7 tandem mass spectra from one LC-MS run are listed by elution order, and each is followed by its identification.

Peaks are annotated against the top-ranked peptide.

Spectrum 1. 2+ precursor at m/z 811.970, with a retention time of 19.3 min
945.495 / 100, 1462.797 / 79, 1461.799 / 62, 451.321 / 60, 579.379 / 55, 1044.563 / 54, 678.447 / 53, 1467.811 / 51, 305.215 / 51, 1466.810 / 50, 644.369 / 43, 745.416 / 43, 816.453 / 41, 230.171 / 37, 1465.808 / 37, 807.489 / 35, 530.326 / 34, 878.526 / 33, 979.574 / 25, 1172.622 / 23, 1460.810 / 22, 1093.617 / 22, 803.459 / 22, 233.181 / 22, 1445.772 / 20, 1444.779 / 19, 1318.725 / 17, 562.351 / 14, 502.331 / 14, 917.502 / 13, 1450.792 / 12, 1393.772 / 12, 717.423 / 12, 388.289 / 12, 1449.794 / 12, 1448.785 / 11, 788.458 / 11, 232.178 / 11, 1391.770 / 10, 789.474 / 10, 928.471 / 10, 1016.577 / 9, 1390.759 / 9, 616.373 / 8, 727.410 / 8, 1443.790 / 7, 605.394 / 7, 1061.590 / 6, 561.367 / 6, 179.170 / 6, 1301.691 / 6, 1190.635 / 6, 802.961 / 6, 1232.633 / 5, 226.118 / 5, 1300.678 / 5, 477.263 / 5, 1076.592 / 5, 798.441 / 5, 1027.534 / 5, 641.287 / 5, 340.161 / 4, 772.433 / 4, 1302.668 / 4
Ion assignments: 451.32 -> y1, 579.38 -> y2, 678.45 -> y3, 807.49 -> y4, 878.53 -> y5, 979.57 -> y6, 1093.62 -> y7, 530.33 -> b2, 644.37 -> b3, 745.42 -> b4, 816.45 -> b5, 945.50 -> b6, 1044.56 -> b7, 1172.62 -> b8, 561.37 -> y2-18, 562.35 -> y2-17, 789.47 -> y4-18, 1076.59 -> y7-17, 727.41 -> b4-18, 798.44 -> b5-18, 928.47 -> b6-17, 1027.53 -> b7-17, 502.33 -> a2, 616.37 -> a3, 717.42 -> a4, 788.46 -> a5, 917.50 -> a6, 802.96 -> prec-18^2, 803.46 -> prec-17^2, 305.22 -> whole tag
First choice: (tmtpro)-PQNTAEVQK(tmtpro)
ID confidence: almost certain
PTMs: a TMTpro tag on the N-terminus and a TMTpro tag on K9; Explained intensity: 58%; Organism: Homo sapiens

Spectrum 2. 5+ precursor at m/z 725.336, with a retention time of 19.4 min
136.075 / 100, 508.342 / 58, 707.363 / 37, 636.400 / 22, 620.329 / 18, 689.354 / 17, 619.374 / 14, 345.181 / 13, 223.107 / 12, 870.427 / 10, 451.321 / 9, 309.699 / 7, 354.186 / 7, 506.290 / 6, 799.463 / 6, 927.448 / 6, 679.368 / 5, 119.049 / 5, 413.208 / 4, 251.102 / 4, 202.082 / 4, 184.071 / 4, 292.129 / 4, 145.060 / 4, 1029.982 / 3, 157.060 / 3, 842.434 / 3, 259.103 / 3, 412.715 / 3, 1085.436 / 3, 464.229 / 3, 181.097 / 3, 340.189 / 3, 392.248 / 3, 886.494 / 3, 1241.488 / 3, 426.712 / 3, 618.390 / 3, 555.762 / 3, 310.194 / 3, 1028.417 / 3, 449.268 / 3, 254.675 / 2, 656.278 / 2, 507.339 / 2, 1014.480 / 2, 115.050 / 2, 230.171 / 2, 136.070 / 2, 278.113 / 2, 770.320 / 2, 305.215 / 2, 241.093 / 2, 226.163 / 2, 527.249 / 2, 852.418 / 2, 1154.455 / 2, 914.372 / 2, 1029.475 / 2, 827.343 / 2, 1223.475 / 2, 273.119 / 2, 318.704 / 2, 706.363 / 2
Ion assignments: 451.32 -> y1, 226.16 -> y1^2, 508.34 -> y2, 254.68 -> y2^2, 636.40 -> y3, 318.70 -> y3^2, 799.46 -> y4, 886.49 -> y5, 1029.48 -> y20^2, 392.25 -> b1, 449.27 -> b2, 506.29 -> b3, 620.33 -> b4, 707.36 -> b5, 870.43 -> b6, 927.45 -> b7, 1014.48 -> b8, 618.39 -> y3-18, 619.37 -> y3-17, 310.19 -> y3-17^2, 689.35 -> b5-18, 852.42 -> b6-18, 679.37 -> a5, 842.43 -> a6, 115.05 -> int. GG, 145.06 -> int. GS, 184.07 -> int. NS-18, 202.08 -> int. NS, 223.11 -> int. SY-28, 241.09 -> int. GNS-18, 251.10 -> int. SY, 259.10 -> int. GNS, 273.12 -> int. SGGA, 278.11 -> int. YN, 292.13 -> int. YQ, 136.08 -> imm Y, 305.22 -> whole tag, 1029.98 -> y20^2+i
First choice: (tmtpro)-SGGNSYGSGGASYNPGSHGGYGGGSGGGSSYQGK(tmtpro) via the M+2 peak
ID confidence: highly likely
Could also be: (tmtpro)-SGGNSYGSGGASYN(deam)PGSHGGYGGGSGGGSSYQGK(tmtpro) via the M+1 peak (less likely)
The 1 Da shift has two readings: isotope or deamidation.
PTMs: a TMTpro tag on the N-terminus and a TMTpro tag on K34; Explained intensity: 81%; Organism: Homo sapiens

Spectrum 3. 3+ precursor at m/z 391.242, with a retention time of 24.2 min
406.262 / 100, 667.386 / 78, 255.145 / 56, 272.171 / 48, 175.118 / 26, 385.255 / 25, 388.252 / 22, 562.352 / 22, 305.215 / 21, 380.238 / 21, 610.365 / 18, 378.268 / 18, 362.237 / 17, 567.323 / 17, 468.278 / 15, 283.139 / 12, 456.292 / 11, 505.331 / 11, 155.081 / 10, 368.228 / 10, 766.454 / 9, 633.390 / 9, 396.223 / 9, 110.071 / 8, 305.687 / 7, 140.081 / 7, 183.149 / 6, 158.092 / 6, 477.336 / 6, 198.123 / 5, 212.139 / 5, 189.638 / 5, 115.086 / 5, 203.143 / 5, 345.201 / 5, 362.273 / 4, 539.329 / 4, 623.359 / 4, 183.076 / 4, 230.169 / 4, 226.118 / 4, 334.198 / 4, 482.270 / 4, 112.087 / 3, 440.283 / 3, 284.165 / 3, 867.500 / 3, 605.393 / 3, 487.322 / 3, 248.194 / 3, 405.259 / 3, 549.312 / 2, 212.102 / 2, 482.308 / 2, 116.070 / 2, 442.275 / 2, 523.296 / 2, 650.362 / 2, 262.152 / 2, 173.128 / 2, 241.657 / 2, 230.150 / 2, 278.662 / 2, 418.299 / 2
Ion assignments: 175.12 -> y1, 272.17 -> y2, 385.26 -> y3, 456.29 -> y4, 539.33 -> y5, 610.37 -> y6, 305.69 -> y6^2, 667.39 -> y7, 334.20 -> y7^2, 766.45 -> y8, 406.26 -> b1, 505.33 -> b2, 562.35 -> b3, 633.39 -> b4, 158.09 -> y1-17, 255.15 -> y2-17, 368.23 -> y3-17, 650.36 -> y7-17, 487.32 -> b2-18, 378.27 -> a1, 477.34 -> a2, 605.39 -> a4, 155.08 -> int. AT(-h2o), 212.10 -> int. GAT(-h2o), 226.12 -> int. AT(-h2o)A, 283.14 -> int. GAT(-h2o)A, 112.09 -> imm R-17, 305.22 -> whole tag
First choice: (tmtpro)-TVGAT(-h2o)ALPR
ID confidence: highly likely
PTMs: a TMTpro tag on the N-terminus and dehydration on T5; Explained intensity: 72%; Organism: Homo sapiens

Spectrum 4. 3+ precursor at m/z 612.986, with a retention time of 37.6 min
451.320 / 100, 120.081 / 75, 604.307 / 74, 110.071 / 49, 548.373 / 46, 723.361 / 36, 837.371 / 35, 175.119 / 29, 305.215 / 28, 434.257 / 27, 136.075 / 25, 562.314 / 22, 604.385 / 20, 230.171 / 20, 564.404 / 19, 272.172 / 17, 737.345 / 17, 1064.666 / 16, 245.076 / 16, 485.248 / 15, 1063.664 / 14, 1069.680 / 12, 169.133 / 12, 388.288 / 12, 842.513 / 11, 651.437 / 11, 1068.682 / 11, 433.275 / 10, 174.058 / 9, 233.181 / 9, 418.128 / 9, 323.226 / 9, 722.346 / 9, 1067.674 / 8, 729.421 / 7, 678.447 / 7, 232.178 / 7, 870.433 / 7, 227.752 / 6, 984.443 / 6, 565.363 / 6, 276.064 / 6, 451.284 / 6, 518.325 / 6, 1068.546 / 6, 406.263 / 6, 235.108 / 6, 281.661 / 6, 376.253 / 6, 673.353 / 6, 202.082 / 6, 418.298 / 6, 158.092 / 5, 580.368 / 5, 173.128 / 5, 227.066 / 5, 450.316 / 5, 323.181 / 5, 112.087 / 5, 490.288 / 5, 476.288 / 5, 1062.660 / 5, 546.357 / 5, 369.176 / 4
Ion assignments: 451.32 -> y1, 564.40 -> y2, 651.44 -> y3, 434.26 -> b1, 562.31 -> b2, 722.35 -> b3, 837.37 -> b4, 984.44 -> b5, 406.26 -> a1, 120.08 -> imm F, 305.22 -> whole tag
First choice: (tmtpro)-EQC(cam)DFSNSLK(tmtpro) via the M+1 peak
ID confidence: almost certain
PTMs: a TMTpro tag on the N-terminus, carbamidomethylation on C3 and a TMTpro tag on K10; Explained intensity: 34%; Organism: Homo sapiens

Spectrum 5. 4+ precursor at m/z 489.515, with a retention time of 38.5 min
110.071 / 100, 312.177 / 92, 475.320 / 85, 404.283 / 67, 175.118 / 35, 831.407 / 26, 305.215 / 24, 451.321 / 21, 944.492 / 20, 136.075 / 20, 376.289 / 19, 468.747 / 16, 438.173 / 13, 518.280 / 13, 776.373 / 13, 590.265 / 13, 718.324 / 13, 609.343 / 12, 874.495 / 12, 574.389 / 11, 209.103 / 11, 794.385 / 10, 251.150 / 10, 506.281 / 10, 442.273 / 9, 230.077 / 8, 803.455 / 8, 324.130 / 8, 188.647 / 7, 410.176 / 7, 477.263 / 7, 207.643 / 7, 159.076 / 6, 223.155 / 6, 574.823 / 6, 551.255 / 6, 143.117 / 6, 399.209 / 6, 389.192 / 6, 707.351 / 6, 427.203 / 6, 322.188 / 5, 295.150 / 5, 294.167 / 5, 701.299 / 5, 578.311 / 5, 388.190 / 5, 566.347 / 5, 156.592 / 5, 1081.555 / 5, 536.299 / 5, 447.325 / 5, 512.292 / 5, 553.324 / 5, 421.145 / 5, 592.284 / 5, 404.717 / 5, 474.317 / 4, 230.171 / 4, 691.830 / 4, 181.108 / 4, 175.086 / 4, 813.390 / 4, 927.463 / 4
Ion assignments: 175.12 -> y1, 312.18 -> y2, 156.59 -> y2^2, 427.20 -> y3, 590.27 -> y4, 718.32 -> y5, 831.41 -> y6, 944.49 -> y7, 1081.56 -> y8, 776.37 -> y13^2, 404.28 -> b1, 475.32 -> b2, 574.39 -> b3, 803.46 -> b5, 874.50 -> b6, 506.28 -> b7^2, 294.17 -> y2-18, 295.15 -> y2-17, 410.18 -> y3-17, 701.30 -> y5-17, 927.46 -> y7-17, 376.29 -> a1, 447.33 -> a2, 181.11 -> int. AH-28, 209.10 -> int. AH, 223.16 -> int. HL-28, 230.08 -> int. ND, 251.15 -> int. HL, 322.19 -> int. AHL, 324.13 -> int. DAH, 438.17 -> int. NDAH, 110.07 -> imm H, 136.08 -> imm Y, 305.22 -> whole tag
First choice: (tmtpro)-VAVNDAHLLQYN(deam)HR
ID confidence: almost certain
PTMs: a TMTpro tag on the N-terminus and deamidation on N12; Explained intensity: 76%; Organism: Homo sapiens

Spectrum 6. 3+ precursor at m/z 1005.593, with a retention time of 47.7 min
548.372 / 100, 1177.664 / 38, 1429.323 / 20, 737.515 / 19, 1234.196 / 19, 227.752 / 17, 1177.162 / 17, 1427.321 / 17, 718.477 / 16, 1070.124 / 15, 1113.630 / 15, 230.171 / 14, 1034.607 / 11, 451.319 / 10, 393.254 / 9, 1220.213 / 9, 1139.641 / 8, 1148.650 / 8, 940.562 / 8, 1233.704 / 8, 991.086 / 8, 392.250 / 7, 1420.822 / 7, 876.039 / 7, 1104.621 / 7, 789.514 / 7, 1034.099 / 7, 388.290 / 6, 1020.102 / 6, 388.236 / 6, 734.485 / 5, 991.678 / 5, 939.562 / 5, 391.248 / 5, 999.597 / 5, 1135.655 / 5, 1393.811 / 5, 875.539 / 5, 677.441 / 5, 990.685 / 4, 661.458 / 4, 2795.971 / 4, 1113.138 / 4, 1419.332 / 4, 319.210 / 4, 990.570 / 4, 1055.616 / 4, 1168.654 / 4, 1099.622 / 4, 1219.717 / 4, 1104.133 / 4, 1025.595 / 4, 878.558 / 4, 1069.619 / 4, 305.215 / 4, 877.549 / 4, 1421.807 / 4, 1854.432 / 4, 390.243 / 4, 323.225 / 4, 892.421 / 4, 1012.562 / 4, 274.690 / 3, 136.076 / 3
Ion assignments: 451.32 -> y1, 548.37 -> y2, 274.69 -> y2^2, 661.46 -> y3, 718.48 -> y4, 789.51 -> y5, 1034.61 -> y8, 1135.66 -> y9, 737.52 -> b1, 939.56 -> b12^2, 1139.64 -> b17-17^2, 305.22 -> whole tag
First choice: (tmtpro)-K(tmtpro)PRPPPALGPEETSASAGLPK(tmtpro) via the M+2 peak
ID confidence: highly likely
PTMs: a TMTpro tag on the N-terminus, a TMTpro tag on K1 and a TMTpro tag on K21; Explained intensity: 33%; Organism: Homo sapiens

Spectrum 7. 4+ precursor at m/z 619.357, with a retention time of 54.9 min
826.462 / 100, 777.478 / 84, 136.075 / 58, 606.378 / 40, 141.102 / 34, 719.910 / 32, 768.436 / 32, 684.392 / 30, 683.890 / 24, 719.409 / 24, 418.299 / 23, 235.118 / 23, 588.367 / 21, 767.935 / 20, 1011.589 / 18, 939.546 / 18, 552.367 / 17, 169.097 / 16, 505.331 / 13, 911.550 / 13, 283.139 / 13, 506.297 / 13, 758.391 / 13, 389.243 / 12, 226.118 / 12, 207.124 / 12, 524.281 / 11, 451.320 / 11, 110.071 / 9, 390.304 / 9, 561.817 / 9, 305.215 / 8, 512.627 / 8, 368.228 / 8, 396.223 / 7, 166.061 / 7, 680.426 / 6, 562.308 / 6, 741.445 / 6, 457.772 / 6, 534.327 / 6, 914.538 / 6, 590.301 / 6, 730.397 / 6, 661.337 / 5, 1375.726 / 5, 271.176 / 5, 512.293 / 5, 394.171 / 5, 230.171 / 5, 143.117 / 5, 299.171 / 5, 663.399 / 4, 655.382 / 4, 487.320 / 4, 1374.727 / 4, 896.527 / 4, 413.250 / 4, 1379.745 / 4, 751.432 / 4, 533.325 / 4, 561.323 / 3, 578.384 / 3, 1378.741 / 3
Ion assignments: 451.32 -> y1, 552.37 -> y2, 680.43 -> y3, 777.48 -> y4, 389.24 -> y4^2, 914.54 -> y5, 457.77 -> y5^2, 1011.59 -> y6, 506.30 -> y6^2, 655.38 -> y9^2, 683.89 -> y10^2, 719.41 -> y11^2, 767.94 -> y12^2, 512.29 -> y12^3, 418.30 -> b1, 505.33 -> b2, 606.38 -> b3, 826.46 -> b5, 939.55 -> b6, 663.40 -> y3-17, 896.53 -> y5-18, 561.32 -> y7-18^2, 561.82 -> y7-17^2, 487.32 -> b2-18, 588.37 -> b3-18, 751.43 -> b4-18, 390.30 -> a1, 578.38 -> a3, 911.55 -> a6, 141.10 -> int. PA-28, 169.10 -> int. PA, 207.12 -> int. PH-28, 226.12 -> int. QP, 235.12 -> int. PH, 283.14 -> int. PAGG, 299.17 -> int. GIQ, 396.22 -> int. GIQP, 524.28 -> int. PAGGIQ, 110.07 -> imm H, 136.08 -> imm Y, 305.22 -> whole tag, 512.63 -> y12^3+i, 684.39 -> y10^2+i, 719.91 -> y11^2+i, 768.44 -> y12^2+i
First choice: (tmtpro)-ISTYGLPAGGIQPHPQTK(tmtpro) via the M+1 peak
ID confidence: almost certain
PTMs: a TMTpro tag on the N-terminus and a TMTpro tag on K18; Explained intensity: 89%; Organism: Homo sapiens

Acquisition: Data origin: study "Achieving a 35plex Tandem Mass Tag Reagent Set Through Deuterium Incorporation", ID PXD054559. The sample originates from Homo sapiens. Experimental condition: material: cells. The proteins underwent trypsin digestion. Precursors were fragmented using HCD.